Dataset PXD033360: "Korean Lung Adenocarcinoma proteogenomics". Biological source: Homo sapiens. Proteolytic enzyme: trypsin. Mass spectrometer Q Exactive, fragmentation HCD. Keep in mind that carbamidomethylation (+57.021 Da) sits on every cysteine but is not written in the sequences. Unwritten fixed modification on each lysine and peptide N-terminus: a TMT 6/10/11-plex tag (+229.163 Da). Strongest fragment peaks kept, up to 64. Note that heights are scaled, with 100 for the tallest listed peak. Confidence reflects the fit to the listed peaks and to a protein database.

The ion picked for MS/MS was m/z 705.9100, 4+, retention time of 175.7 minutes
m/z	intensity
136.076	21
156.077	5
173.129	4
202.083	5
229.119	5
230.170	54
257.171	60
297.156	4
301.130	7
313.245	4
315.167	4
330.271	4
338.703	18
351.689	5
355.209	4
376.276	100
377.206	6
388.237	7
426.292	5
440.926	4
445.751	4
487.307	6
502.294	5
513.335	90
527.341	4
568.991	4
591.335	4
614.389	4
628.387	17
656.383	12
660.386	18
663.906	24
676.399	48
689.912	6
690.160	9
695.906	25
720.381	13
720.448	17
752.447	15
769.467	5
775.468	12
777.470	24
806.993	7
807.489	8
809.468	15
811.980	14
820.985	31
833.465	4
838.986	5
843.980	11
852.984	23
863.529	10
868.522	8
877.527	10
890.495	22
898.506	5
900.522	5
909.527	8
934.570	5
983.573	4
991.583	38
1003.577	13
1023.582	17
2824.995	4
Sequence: M(+15.99)LTELEKALNSIIDVYHK
Confidence: near certain
PTMs: oxidation on M1; Formula: C119[13C]12H217N26[15N]3O36S; Precursor error: +1.2 ppm; Matched intensity: 72%; Organism: Homo sapiens; Observed mass: 2819.611 Da
Labelled peaks:
y1: 376.28
y2: 513.34
y2²⁺: 257.17
y3: 676.40
y3²⁺: 338.70
y4: 775.47
y4²⁺: 388.24
y5: 890.50
y5²⁺: 445.75
y6: 1003.58
y6²⁺: 502.29
b1: 377.21
b3: 591.34
b4: 720.38
b5: 833.47
b7²⁺: 660.39
b8²⁺: 695.91
b9²⁺: 752.45
b10²⁺: 809.47
b11²⁺: 852.98
b12²⁺: 909.53
b14²⁺: 1023.58
b2-CH4SO: 426.29
b3-CH4SO: 527.34
b4-CH4SO: 656.38
b5-CH4SO: 769.47
b6-CH4SO: 898.51
b11-H2O²⁺: 843.98
b12-H2O²⁺: 900.52
prec-CH4SO⁴⁺: 689.91
int. NS: 202.08
int. ID: 229.12
int. LNS-H2O: 297.16
int. YH: 301.13
int. LNS: 315.17
int. EK: 487.31
immonium Y: 136.08
tag ion: 230.17
prec-CH4SO⁴⁺ M+1: 690.16